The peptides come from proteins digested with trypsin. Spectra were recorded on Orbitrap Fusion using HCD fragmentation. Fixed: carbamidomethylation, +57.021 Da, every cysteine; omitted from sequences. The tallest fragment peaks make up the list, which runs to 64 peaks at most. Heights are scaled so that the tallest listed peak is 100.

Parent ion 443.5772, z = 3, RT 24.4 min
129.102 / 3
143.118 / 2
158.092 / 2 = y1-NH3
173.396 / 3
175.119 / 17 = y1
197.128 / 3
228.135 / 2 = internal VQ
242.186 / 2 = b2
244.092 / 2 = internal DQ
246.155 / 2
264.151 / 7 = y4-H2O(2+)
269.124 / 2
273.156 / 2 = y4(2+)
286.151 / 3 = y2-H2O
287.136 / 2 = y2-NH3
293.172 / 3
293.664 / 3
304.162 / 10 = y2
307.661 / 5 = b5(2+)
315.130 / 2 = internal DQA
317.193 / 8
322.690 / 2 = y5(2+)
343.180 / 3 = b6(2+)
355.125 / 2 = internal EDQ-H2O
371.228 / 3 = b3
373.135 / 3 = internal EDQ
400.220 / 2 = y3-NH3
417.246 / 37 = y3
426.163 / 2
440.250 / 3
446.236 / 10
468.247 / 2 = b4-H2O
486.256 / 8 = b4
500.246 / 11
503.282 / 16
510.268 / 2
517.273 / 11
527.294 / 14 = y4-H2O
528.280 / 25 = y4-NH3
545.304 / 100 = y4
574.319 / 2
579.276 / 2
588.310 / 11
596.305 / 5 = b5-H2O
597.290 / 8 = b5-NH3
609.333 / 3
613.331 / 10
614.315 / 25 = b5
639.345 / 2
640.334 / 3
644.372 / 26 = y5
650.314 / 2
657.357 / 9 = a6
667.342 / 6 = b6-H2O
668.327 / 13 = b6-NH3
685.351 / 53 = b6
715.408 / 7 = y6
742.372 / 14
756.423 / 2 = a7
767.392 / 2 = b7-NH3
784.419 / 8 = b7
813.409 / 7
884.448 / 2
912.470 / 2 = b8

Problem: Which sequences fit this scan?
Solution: KIEDQAVQLER
P(correct): 99%
Likely co-fragmented peptide: IRDDLEAAEAAR [z=3] - y2 246.155, y3 317.193, y4 446.236, b4 500.246, y5 517.273, y6 588.310, b5 613.331, b6 742.372, b7 813.409, b8 884.448